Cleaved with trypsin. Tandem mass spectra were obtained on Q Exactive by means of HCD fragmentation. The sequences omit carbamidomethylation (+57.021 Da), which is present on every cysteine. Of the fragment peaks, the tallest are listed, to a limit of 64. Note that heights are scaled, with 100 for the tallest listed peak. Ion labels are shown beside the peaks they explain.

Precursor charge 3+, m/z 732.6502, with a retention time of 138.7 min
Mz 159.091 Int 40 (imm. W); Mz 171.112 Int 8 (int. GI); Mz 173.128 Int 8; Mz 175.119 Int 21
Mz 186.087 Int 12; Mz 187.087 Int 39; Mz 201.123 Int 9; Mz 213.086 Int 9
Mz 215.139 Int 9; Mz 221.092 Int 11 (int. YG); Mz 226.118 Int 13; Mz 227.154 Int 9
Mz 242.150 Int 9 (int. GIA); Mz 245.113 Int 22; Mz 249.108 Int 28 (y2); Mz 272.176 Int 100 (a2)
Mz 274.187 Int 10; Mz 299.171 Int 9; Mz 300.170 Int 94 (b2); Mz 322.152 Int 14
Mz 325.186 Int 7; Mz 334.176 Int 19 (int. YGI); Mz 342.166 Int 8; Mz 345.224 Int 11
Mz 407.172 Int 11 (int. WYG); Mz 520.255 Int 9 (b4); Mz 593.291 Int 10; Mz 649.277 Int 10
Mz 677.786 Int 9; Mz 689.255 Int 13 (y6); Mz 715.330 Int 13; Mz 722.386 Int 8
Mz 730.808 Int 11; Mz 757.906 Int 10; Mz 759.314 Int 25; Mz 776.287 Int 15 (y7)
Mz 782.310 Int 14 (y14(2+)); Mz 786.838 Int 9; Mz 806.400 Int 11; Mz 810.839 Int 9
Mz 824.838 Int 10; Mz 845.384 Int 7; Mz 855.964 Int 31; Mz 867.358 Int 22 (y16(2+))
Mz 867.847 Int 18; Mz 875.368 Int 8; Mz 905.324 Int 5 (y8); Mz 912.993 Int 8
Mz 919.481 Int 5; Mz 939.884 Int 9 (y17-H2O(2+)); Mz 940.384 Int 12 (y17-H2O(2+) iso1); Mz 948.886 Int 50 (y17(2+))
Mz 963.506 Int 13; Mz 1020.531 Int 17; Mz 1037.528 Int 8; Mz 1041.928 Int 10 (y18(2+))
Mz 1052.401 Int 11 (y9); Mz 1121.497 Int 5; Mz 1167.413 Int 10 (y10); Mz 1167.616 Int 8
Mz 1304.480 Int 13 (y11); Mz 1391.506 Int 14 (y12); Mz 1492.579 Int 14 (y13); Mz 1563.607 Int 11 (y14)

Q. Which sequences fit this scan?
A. IWYGIATSHDFESHDGMTE
Confidence in the match: 0.99

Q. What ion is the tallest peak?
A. What appears at m/z 272.176 is a2, namely the first 2 residues (IW), charge 1+, minus CO.

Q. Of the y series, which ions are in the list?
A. y2, y6, y7, y8, y9, y10, y11, y12, y13, y14, y16, y17 and y18.